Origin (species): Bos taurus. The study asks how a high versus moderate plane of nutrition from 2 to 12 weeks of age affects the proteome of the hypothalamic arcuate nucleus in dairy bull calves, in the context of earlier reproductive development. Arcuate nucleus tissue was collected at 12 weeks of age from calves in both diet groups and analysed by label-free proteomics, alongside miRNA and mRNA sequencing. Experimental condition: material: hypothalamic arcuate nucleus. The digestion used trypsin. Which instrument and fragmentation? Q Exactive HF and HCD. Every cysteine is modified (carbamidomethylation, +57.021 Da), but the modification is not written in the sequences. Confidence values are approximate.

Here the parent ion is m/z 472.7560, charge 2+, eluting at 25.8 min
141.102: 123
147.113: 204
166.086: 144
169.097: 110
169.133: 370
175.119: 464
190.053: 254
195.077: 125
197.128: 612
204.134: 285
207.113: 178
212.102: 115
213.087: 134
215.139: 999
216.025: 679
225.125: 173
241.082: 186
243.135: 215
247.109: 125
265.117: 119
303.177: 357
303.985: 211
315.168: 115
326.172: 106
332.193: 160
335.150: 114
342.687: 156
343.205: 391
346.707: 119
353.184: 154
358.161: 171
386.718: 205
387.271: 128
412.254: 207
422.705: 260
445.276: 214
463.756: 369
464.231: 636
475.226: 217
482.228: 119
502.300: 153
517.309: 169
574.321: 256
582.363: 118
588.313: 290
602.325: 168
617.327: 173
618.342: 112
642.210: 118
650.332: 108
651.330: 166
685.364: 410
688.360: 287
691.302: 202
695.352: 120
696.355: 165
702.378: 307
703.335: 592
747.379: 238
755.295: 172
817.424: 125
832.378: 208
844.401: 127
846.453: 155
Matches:
1) EIQELQGK	very strong
Bonds covered: 6 of 7; Residues the ladder does not order: E1-I2
Fragment assignments: 147.11 (y1) | 204.13 (y2) | 332.19 (y3) | 445.28 (y4) | 574.32 (y5) | 702.38 (y6) | 243.14 (b2) | 315.17 (y3-17) | 342.69 (y6-18^2) | 225.13 (b2-18) | 353.18 (b3-18) | 482.23 (b4-18) | 215.14 (a2) | 463.76 (parent-18^2)
Likely also present: QEADDIVR, charge 2, m/z 473.24; its peaks: 175.12 (y1) | 387.27 (y3) | 502.30 (y4) | 617.33 (y5) | 688.36 (y6)